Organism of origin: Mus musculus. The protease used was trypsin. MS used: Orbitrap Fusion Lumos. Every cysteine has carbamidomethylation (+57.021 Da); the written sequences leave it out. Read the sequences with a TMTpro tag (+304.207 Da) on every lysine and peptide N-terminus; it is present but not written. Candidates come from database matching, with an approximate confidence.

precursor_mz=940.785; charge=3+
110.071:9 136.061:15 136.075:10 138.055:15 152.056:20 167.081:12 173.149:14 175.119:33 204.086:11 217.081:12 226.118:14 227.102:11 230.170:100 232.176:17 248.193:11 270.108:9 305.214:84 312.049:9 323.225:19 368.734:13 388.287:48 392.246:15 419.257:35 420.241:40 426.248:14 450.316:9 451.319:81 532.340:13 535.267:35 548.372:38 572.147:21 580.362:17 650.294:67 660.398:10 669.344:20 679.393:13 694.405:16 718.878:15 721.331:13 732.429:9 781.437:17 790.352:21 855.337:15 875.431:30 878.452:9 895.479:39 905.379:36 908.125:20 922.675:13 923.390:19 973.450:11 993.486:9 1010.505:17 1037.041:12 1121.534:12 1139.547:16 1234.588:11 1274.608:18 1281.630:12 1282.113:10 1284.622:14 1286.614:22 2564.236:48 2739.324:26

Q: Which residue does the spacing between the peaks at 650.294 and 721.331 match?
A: The spacing comes out at 71.037. That corresponds to alanine (A), residue mass 71.037.

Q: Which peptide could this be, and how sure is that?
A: DDDAS[Phospho]DKVFEDNSNEK (almost certain)

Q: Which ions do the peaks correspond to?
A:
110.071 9 unassigned
136.061 15 unassigned
136.075 10 unassigned
138.055 15 unassigned
152.056 20 unassigned
167.081 12 unassigned
173.149 14 unassigned
175.119 33 unassigned
204.086 11 unassigned
217.081 12 unassigned
226.118 14 unassigned
227.102 11 unassigned
230.170 100 unassigned
232.176 17 unassigned
248.193 11 unassigned
270.108 9 unassigned
305.214 84 tag ion
312.049 9 unassigned
323.225 19 unassigned
368.734 13 unassigned
388.287 48 unassigned
392.246 15 a1
419.257 35 unassigned
420.241 40 b1
426.248 14 unassigned
450.316 9 unassigned
451.319 81 y1
532.340 13 unassigned
535.267 35 b2
548.372 38 unassigned
572.147 21 unassigned
580.362 17 y2
650.294 67 b3
660.398 10 unassigned
669.344 20 b7-H3PO4^2
679.393 13 unassigned
694.405 16 y3
718.878 15 b8-H3PO4^2
721.331 13 b4
732.429 9 unassigned
781.437 17 y4
790.352 21 b5-H3PO4
855.337 15 unassigned
875.431 30 unassigned
878.452 9 y5-NH3
895.479 39 y5
905.379 36 b6-H3PO4
908.125 20 prec-H3PO4^3
922.675 13 unassigned
923.390 19 unassigned
973.450 11 unassigned
993.486 9 y6-NH3
1010.505 17 y6
1037.041 12 y13-H3PO4^2
1121.534 12 y7-H2O
1139.547 16 y7
1234.588 11 unassigned
1274.608 18 unassigned
1281.630 12 unassigned
1282.113 10 unassigned
1284.622 14 unassigned
1286.614 22 y8
2564.236 48 unassigned
2739.324 26 unassigned